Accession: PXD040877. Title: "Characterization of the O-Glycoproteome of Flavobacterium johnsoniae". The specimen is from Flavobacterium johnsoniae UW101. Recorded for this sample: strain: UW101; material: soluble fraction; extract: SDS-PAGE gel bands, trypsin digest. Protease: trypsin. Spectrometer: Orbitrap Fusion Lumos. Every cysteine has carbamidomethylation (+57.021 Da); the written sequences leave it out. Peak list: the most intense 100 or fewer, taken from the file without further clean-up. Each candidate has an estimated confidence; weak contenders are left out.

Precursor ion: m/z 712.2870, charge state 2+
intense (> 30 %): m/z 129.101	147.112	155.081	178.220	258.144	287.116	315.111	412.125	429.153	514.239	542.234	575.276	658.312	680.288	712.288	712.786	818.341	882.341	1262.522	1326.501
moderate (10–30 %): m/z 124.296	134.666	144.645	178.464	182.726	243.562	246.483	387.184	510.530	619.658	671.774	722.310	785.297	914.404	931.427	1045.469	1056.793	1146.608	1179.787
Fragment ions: y1-H2O 129.101 | y1 147.112 | b2 155.081 | y2-H2O 258.144 | a3 287.116 | b3 315.111 | y3-NH3 387.184 | b4-NH3 412.125 | b4 429.153 | a5 514.239 | b5 542.234 | y5 575.276 | y6-CH4SO 658.312 | precursor-CH4SO^2+ 680.288 | precursor^2+ 712.288 | precursor^2+ iso1 712.786 | y6 722.310 | y7-CH4SO 818.341 | y7 882.341 | y8-CH4SO 931.427 | y9-CH4SO 1045.469 | y11-CH4SO 1262.522
First choice: PGCNLCM(+15.99)GNQEK
Assignment confidence: 99%
Alternatives: n/a
Mods: oxidation on M7; Elemental formula: C54H90N18O21S3; Calculated mass: 1422.5690 Da; Precursor mass error: -6.7 ppm; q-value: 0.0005; From protein: Aconitase (Fjoh_1951, A5FII7); Location: 838-849; Precursor neutral mass: 1422.559 Da; Stretches of unproven order: P1-G2, G8-E11